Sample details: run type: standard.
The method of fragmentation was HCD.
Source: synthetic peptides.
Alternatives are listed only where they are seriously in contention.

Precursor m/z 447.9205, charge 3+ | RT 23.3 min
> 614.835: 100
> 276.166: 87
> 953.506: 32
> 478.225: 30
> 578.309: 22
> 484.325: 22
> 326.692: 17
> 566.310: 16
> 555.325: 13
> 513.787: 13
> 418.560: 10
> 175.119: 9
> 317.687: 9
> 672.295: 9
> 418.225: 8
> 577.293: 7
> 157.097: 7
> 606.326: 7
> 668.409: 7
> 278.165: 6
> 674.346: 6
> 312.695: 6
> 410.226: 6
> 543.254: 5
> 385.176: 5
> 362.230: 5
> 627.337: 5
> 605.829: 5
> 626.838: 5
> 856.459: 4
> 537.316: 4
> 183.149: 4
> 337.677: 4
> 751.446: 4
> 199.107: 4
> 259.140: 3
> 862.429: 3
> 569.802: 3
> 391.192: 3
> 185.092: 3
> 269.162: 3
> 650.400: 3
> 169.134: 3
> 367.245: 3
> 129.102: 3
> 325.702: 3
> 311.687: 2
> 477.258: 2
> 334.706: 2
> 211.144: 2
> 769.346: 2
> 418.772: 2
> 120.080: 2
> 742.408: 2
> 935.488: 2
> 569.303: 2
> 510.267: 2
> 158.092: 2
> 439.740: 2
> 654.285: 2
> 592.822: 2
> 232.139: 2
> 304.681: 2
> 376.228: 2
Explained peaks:
614.835: y11²⁺
276.166: y2
478.225: y4
566.310: y10²⁺
555.325: int(PLRTS)
175.119: y1
577.293: y5
157.097: int(SP-CO)
606.326: y11-NH3²⁺
668.409: b6
674.346: y6
410.226: y11³⁺
605.829: y11-H2O²⁺
183.149: a2
337.677: y6²⁺
259.140: y2-NH3
862.429: y8
391.192: y3
185.092: int(SP)
650.400: b6-H2O
367.245: int(PLR)
325.702: b6-H2O²⁺
334.706: b6²⁺
211.144: b2
158.092: y1-NH3
Top candidate: IPLRTSPVSDTR, almost certain
Theoretical neutral mass: 1340.7412 Da
Error: -1.1 ppm
Explained intensity: 59%
Measured neutral mass: 1340.740 Da
Residues whose order the peaks leave open: L3-R4, T5-S6